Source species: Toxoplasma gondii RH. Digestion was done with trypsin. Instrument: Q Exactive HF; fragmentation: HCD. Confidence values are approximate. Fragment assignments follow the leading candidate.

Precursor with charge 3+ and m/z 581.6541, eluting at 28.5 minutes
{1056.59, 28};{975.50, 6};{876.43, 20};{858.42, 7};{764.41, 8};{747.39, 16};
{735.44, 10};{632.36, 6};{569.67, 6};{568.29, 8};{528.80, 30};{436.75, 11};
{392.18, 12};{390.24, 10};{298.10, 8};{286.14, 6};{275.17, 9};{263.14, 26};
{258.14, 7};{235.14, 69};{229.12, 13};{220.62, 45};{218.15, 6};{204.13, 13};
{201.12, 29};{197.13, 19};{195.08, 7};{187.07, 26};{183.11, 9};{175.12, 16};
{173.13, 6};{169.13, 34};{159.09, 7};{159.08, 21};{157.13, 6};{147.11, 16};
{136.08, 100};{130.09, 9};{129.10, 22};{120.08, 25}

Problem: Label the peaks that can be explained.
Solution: y1 (147.11), y2 (275.17), y6 (735.44), y7++ (436.75), y9 (1056.59), y9++ (528.80), b2 (263.14), b3 (392.18), y1-H2O (129.10), y1-NH3 (130.09), y2-NH3 (258.14), a2 (235.14), internal VP-CO (169.13), internal VT-CO (173.13), internal VT-H2O (183.11), internal VP (197.13), internal VT (201.12), internal VE (229.12), internal PSHFV (568.29), imm F (120.08), imm Y (136.08)

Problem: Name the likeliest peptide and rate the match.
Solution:
  YVEVPVPSHFVTLQK (prob. 0.99)

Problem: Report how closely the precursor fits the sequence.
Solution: The calculated m/z equals 581.6540; accordingly, the error equals +0.1 ppm.

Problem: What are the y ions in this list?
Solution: y1, y2, y6, y7 and y9.

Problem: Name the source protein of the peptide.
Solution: Alveolin domain containing intermediate filament IMC12 (BN1205_003090, B6KH93), residues 127 to 141.